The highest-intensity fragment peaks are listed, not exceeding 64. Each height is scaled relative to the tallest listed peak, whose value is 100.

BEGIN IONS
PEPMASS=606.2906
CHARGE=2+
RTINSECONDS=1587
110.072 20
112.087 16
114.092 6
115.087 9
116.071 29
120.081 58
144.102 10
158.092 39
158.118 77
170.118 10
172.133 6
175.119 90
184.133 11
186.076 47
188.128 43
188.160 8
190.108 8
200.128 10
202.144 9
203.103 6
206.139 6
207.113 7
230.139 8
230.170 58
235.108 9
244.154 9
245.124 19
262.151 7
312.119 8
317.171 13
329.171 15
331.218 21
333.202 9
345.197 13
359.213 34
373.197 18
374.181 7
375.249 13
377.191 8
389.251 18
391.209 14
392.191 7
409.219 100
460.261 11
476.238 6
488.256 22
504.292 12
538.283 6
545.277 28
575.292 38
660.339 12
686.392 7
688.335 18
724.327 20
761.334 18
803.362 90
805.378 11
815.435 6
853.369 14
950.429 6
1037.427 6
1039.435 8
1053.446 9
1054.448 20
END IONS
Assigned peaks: y(1) +R 175.119, y(2) +S 262.151, y(3) +F 409.219, y(6) +GEE 724.327, y(7) +E 853.369, b(1) +(+229.16)-E 359.213, b(2) +E 488.256, b(3) +G 545.277, b(5) +EE 803.362, b(6) +F 950.429, y(1)-NH3 158.092, y(2)-NH3 245.124, y(3)-H2O 391.209, y(3)-NH3 392.191, a(1) 331.218, a(2) 460.261, internal-FS-CO 207.113, internal-FS 235.108, immonium R-NH3 112.087, immonium F 120.081, intact tag 230.170
Putative peptide: (+229.16)-EEGEEFSR
Estimated confidence: confident
Modifications: a TMT 6/10/11-plex tag on the N-terminus | Molecular formula: C48[13C]4H79N12[15N]O20 | Monoisotopic mass: 1210.5669 Da | Matched intensity: 51% | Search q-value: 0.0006 | Protein: Histidine-rich calcium-binding protein (Hrc, Q9WVE4) | Residues: 75-82 | Precursor neutral mass: 1210.567 Da | Order taken from the database: none

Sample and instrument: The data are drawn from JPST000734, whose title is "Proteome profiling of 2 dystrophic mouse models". The biological source of the sample is Mus musculus. Conditions of this sample: strain: C57BL/6 background; material: tibialis anterior muscle; health: mixed: healthy and Duchenne muscular dystrophy models; time: 80 weeks of age; multiplexed genotypes: wild type, mdx, mdx52 (3 mice each); fraction: IEF fraction 18. The digest was prepared with trypsin. Which instrument and fragmentation? Q Exactive and HCD.